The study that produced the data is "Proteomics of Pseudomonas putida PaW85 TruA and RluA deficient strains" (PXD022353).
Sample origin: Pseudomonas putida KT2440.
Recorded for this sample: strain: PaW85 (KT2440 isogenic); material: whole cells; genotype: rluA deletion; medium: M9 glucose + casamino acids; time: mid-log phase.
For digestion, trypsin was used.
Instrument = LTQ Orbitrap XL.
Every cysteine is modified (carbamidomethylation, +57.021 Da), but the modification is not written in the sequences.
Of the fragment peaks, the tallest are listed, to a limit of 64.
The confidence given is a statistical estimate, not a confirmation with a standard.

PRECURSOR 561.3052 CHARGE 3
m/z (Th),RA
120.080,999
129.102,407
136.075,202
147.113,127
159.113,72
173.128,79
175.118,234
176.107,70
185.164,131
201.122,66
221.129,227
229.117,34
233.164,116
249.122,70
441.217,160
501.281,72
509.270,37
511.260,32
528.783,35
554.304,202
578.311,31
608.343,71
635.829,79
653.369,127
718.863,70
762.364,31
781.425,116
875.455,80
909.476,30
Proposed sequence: QAVIDVFQQVLHER 99%
Mods: none
Chemical formula: C75H120N22O22
Calculated mass: 1680.8948 Da
Precursor error: -0.6 ppm
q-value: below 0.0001
Protein: histidine kinase (PP_1013, Q88P40)
Residues: 114-127
Taxon: Pseudomonas putida
Neutral mass: 1680.894 Da
Identified fragments:
imm. F: 120.08
y1: 175.12
ID-CO internal: 201.12
ID internal: 229.12
y3: 441.22
b5-H2O: 509.27
y8 2+: 528.78
y4: 554.30
y9 2+: 578.31
b6-H2O: 608.34
y10 2+: 635.83
y5: 653.37
y6: 781.43
y7: 909.48